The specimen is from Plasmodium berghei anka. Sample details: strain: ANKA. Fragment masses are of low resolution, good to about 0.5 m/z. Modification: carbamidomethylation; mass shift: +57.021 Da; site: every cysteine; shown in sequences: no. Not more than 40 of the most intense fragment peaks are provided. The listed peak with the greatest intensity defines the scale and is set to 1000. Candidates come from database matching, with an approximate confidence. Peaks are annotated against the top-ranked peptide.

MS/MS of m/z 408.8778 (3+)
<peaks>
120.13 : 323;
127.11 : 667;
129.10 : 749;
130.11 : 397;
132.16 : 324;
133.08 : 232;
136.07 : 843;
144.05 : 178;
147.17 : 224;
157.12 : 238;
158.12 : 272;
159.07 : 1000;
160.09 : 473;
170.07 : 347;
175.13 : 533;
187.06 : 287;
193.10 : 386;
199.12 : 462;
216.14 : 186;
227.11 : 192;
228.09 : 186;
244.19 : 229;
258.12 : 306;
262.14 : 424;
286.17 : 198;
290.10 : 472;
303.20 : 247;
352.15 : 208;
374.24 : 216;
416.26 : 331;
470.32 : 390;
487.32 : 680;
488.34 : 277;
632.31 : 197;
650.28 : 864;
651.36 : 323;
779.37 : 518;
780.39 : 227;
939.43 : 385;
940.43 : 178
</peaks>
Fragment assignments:
ion	m/z
y1 +R	175.13
y2 +K	303.20
y3 +L	416.26
y4 +A	487.32
y4^2+	244.19
y5 +Y	650.28
y6 +E	779.37
y7 +C	939.43
y7^2+	470.32
y1-H2O	157.12
y1-NH3	158.12
a2	258.12
b2 or y2-NH3	286.17
imm Y	136.07
imm W	159.07
y4 M+1	488.34
y5 M+1	651.36
y6 M+1	780.39
y7 M+1	940.43
Candidate peptides:
1. VWCEYALKR [very high, 99%]
Precursor neutral mass: 1223.612 Da